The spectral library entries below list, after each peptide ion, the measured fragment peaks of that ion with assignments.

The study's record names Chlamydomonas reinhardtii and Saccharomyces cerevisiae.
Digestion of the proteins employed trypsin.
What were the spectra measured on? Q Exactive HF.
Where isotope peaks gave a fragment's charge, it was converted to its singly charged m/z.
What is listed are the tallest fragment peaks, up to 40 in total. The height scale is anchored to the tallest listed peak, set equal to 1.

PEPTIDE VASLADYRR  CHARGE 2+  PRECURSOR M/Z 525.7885
84.081 [0.056],
86.097 [0.122] imm(L/I),
103.039 [0.055],
112.087 [0.041] imm(R-NH3),
120.081 [0.115],
129.102 [0.122],
136.076 [0.126] imm(Y),
143.081 [0.043],
143.118 [0.118] a2,
147.113 [0.046],
152.070 [0.037],
159.077 [0.070],
171.113 [0.128] b2,
173.128 [0.045],
175.119 [0.256] y1,
178.053 [0.057],
187.072 [0.036],
187.096 [0.044],
191.085 [0.048],
201.123 [0.035],
221.128 [0.055],
240.134 [0.058] b3-H2O,
247.645 [0.101],
249.124 [0.033],
258.144 [0.082] b3,
262.151 [0.059],
375.237 [0.127],
446.235 [0.028],
482.309 [0.140],
494.284 [0.085] y3,
590.287 [0.038],
592.283 [0.032] y4-NH3,
609.311 [0.035] y4,
623.351 [0.177],
663.322 [0.057] y5-NH3,
863.441 [0.053] y7-NH3,
880.463 [0.144] y7,
951.503 [0.203] y8,
1032.557 [0.062],
1050.569 [1.000] parent
ID confidence: 99%